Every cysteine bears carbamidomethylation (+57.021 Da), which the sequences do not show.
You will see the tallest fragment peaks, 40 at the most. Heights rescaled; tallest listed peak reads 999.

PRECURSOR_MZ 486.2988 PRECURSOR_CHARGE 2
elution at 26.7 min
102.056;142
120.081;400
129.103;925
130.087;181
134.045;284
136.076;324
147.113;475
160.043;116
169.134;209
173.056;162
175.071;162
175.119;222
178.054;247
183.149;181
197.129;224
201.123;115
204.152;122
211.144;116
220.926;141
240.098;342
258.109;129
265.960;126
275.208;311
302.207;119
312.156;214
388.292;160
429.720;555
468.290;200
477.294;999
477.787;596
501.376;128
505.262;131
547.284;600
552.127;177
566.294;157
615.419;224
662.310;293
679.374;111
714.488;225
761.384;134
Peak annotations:
- 102.056: imm E
- 129.103: y1-H2O+
- 130.087: y1-NH3+
- 147.113: y1+
- 240.098: b2-H2O+
- 258.109: b2+
- 275.208: y2+
- 388.292: y3+
- 477.294: parent-H2O++
- 477.787: parent-NH3++
- 501.376: y4+
- 566.294: b5-H2O+
- 615.419: y5+
- 679.374: b6-H2O+
- 714.488: y6+
Assignment: QEVNILKK
Probability: 99%
Also possible: -
Molecular formula: C43H78N12O13
Share of listed intensity explained: 48%
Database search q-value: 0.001
From protein: Myosin-9 (MYH9, P35579)
Residues: 1167-1174
Precursor neutral mass: 970.583 Da
Specificity: one end was not made by the enzyme

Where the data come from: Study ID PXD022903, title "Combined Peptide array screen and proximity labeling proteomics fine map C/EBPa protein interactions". Material from Homo sapiens was analysed. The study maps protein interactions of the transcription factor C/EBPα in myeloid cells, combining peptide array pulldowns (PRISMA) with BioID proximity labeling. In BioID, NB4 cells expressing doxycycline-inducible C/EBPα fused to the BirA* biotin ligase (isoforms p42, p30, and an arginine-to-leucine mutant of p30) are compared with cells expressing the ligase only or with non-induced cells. Experimental condition: strain: NB4; material: cells; genotype: BirA* ligase only (control); extract: neutravidin pulldown of biotinylated proteins; method: BioID, label-free DDA, Q Exactive HF-X. Proteins were subjected to digestion with trypsin. The data were collected using HCD fragmentation.